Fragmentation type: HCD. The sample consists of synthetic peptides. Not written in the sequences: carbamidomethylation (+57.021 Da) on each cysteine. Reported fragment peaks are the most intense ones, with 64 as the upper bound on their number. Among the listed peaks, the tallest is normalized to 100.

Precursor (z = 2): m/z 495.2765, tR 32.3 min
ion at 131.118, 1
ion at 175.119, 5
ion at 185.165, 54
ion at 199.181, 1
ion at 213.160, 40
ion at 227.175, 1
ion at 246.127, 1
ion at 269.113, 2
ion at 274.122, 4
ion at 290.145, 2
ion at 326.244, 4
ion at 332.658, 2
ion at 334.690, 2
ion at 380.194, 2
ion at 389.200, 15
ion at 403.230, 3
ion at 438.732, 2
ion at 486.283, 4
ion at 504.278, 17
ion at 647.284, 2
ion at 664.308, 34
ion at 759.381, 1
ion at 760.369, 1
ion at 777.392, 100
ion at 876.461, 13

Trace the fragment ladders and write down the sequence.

The uncharged mass of the precursor at m/z 495.2765 (2+) is 988.538 Da.

y ladder from the C-terminus, baseline water + proton = 19.018:
y1 175.119: +156.101 = R
y2 290.145: +115.026 = D
y3 403.230: +113.085 = L/I
y4 504.278: +101.048 = T
y5 664.308: +160.030 = C(+57.02)
y6 777.392: +113.084 = L/I
y7 876.461: +99.069 = V
From the final y ion to the whole peptide (MH+): 113.08 = L/I

The b ladder begins at 1.007 (a proton) and is read from the N-terminus:
b2 213.160: +212.153 = a gap that fits L/I + V (order open)
b3 326.244: +113.084 = L/I

Sequence matched: IVLCTLDR (theoretical mass 988.538 Da). The masses do not tell L from I, so that choice is not read from the ladders.

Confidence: 0.99
Assignments: y6 (777.392); a2 (185.165); b2 (213.160); y5 (664.308); y4 (504.278); y6^2 (389.200); y7 (876.461); y1 (175.119); LC internal (274.122); b3 (326.244); y3 (403.230); y6-H2O^2 (380.194); y5^2 (332.658); y7^2 (438.732); y2 (290.145); y5-NH3 (647.284); y6-H2O (759.381); LC-CO internal (246.127); y6-NH3 (760.369)